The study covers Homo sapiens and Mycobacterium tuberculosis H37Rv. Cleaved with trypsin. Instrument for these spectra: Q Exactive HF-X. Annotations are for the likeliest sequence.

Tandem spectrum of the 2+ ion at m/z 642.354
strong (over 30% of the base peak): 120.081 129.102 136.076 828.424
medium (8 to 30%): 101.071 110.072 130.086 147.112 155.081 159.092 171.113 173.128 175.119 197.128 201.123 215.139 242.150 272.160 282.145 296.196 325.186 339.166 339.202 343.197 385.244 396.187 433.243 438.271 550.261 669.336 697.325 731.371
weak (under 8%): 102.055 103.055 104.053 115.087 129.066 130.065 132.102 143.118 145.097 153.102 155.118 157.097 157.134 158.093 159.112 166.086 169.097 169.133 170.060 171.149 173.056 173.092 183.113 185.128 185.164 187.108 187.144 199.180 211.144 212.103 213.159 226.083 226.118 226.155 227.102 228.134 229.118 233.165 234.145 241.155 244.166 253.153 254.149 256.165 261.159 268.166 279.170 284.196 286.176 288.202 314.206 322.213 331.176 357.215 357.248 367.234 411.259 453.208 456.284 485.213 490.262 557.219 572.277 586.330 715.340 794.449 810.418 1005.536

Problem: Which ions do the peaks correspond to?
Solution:
- y1 +L, 132.102
- y2 +F, 279.170
- y4 +PG, 433.243
- y5 +G, 490.262
- y8 +PSG, 731.371
- y9 +P, 828.424
- b2 +LT, 215.139
- b3 +V, 314.206
- b4 +A, 385.244
- b5 +A, 456.284
- b12, 1005.536
- y2-H2O, 261.159
- y9-H2O, 810.418
- b2-H2O, 197.128
- b3-H2O, 296.196
- b4-H2O, 367.234
- b5-H2O, 438.271
- a2, 187.144
- a4, 357.248
- internal-GGP, 212.103
- internal-VAA, 242.150
- internal-TVA-H2O, 254.149
- internal-TVA, 272.160
- internal-PPS, 282.145
- internal-PPSG, 339.166
- internal-VAAP, 339.202
- internal-TVAA, 343.197
- internal-PPSGG, 396.187
- internal-PSGGPG, 453.208
- F immonium, 120.081

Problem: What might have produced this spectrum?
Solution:
  LTVAAPPSGGPGFL - 99%

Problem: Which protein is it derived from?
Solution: Complement C4-A (C4A, P0C0L4, Homo sapiens), residues 460 to 473; it is shared, with other genes numbering 1.

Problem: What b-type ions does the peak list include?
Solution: b2, b3, b4, b5 and b12.

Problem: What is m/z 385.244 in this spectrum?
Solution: At m/z 385.244 the ion is b4, which denotes the first 4 residues (LTVA), charge 1+.